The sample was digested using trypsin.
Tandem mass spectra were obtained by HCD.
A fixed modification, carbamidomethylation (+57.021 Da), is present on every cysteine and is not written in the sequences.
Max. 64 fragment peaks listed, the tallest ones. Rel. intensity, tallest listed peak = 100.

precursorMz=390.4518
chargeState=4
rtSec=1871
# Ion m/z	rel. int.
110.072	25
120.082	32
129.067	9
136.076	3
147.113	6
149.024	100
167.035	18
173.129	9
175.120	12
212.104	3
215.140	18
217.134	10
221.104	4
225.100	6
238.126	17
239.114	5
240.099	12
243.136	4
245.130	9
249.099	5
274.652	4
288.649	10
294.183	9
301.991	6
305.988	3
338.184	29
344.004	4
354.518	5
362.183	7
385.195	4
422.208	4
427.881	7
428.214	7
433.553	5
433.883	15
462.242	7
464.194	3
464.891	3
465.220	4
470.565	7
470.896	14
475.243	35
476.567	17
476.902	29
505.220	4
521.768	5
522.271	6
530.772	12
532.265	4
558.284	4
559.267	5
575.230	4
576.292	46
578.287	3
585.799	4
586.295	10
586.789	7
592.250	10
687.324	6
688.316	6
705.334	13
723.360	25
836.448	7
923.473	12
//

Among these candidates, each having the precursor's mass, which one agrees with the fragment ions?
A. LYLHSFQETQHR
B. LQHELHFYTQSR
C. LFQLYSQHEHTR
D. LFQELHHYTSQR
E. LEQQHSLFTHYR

Answer E: LEQQHSLFTHYR. The number of matched b and y ions is 3 for A, 2 for B, 3 for C, 3 for D and 13 for E.

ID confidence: 99%
What each peak is:
576.29	y4
475.24	y3
120.08	F immonium
338.18	y2
723.36	y5
110.07	H immonium
215.14	a2
238.13	y3^2
705.33	b6-18
923.47	y7
530.77	y8^2
175.12	y1
288.65	y4^2
362.18	y5^2
462.24	y7^2
836.45	y6
225.10	int. HS
522.27	y8-18^2 iso1
559.27	y4-17
239.11	int. TH
521.77	y8-18^2
243.14	b2
558.28	y4-18
585.80	y9-18^2
221.10	int. TH-18
136.08	Y immonium